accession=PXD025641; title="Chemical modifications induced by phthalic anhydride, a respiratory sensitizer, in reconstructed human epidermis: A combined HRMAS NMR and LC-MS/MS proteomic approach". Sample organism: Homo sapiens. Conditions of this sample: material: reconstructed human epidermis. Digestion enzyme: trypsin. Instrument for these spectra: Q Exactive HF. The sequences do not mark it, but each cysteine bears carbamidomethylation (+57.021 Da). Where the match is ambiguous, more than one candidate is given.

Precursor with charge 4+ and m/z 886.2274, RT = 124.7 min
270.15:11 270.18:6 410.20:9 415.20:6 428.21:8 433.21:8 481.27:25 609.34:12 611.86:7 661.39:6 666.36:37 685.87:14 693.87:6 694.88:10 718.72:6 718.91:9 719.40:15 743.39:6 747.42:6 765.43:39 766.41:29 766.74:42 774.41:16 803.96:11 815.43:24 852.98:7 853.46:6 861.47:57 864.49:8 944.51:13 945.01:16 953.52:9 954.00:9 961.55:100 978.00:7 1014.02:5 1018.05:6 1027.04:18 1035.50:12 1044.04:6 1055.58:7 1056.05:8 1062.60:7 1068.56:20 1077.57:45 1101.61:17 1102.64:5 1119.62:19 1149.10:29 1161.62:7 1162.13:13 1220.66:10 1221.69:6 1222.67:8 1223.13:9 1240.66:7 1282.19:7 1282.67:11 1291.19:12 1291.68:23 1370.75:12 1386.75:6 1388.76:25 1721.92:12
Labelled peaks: 270.15 -> internal TPA; 428.21 -> internal PATGT; 433.21 -> internal PSFT; 481.27 -> y_9 2+; 609.34 -> y_5; 611.86 -> b_10 2+; 661.39 -> b_11 2+; 666.36 -> y_6; 685.87 -> y_14-H2O 2+; 694.88 -> y_14 2+; 718.72 -> b_19 3+; 718.91 -> b_12 2+; 747.42 -> b_13 2+; 765.43 -> y_7; 803.96 -> b_14 2+; 853.46 -> y_17-H2O 2+; 861.47 -> b_15 2+; 864.49 -> y_8; 944.51 -> y_9-NH3; 945.01 -> b_17-NH3 2+; 953.52 -> b_17 2+; 961.55 -> y_9; 1018.05 -> b_18-H2O 2+; 1027.04 -> b_18 2+; 1062.60 -> y_10; 1068.56 -> b_19-H2O 2+; 1077.57 -> b_19 2+; 1101.61 -> y_11-H2O; 1119.62 -> y_11; 1161.62 -> b_21 2+; 1162.13 -> b_21 2+ isotope; 1220.66 -> y_12; 1240.66 -> b_23 2+; 1282.19 -> b_24-H2O 2+; 1282.67 -> b_24-NH3 2+; 1291.19 -> b_24 2+; 1291.68 -> y_13; 1370.75 -> y_14-H2O; 1388.76 -> y_14; 1721.92 -> b_15
Proposed peptides:
1. KKRPIHLSFDVDGLDPSFTPATGTPVVGGLTYR: 99%
Modified residues: none | Formula: C161H253N43O47 | Calculated mass: 3540.8729 Da | Matched intensity: 71% | Bonds covered: 18 of 32 | Protein: Arginase-1 (ARG1, P05089) | Species: Homo sapiens | Precursor neutral mass: 3540.880 Da | Stretches of unproven order: K1-D10, P16-S17, G29-R33